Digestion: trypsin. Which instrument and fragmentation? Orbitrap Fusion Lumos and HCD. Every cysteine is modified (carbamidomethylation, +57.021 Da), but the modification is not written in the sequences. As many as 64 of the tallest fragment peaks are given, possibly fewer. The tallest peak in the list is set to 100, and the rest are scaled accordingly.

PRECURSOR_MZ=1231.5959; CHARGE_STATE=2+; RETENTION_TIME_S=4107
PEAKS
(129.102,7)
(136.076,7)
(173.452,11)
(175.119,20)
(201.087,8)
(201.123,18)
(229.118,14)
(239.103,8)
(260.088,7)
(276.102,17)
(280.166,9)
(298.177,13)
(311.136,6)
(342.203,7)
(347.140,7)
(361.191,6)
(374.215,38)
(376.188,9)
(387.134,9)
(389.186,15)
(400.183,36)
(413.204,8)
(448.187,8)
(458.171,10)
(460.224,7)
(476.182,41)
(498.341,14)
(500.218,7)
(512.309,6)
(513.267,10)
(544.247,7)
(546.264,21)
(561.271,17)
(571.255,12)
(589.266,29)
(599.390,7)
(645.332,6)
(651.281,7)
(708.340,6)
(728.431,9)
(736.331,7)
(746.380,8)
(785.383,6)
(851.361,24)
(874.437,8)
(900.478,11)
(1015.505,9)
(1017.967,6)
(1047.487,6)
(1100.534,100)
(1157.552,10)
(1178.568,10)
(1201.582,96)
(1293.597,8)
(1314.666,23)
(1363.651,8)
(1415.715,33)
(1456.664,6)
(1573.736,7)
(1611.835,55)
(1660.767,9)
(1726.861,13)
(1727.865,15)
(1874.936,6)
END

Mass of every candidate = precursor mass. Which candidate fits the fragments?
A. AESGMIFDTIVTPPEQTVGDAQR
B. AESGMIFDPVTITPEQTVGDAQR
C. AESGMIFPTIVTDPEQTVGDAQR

Select B (AESGMIFDPVTITPEQTVGDAQR). Matching b and y ions: 14 for A, 18 for B and 13 for C.

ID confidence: 99%
Identified fragments:
y1: 175.119
b2: 201.087
internal-VT: 201.123
internal-SGM: 276.102
internal-PVT-H2O: 280.166
internal-PVT: 298.177
y3: 374.215
internal-IFD: 376.188
internal-SGMI: 389.186
internal-DPVT: 413.204
a5: 448.187
b5-H2O: 458.171
b5: 476.182
internal-PVTIT: 512.309
y5: 546.264
a6: 561.271
b6-H2O: 571.255
b6: 589.266
y6: 645.332
a7: 708.340
b7: 736.331
y7: 746.380
b8: 851.361
y8: 874.437
b10: 1047.487
y10: 1100.534
y11: 1201.582
y12: 1314.666
y13: 1415.715
y15: 1611.835
y16: 1726.861
y16+i: 1727.865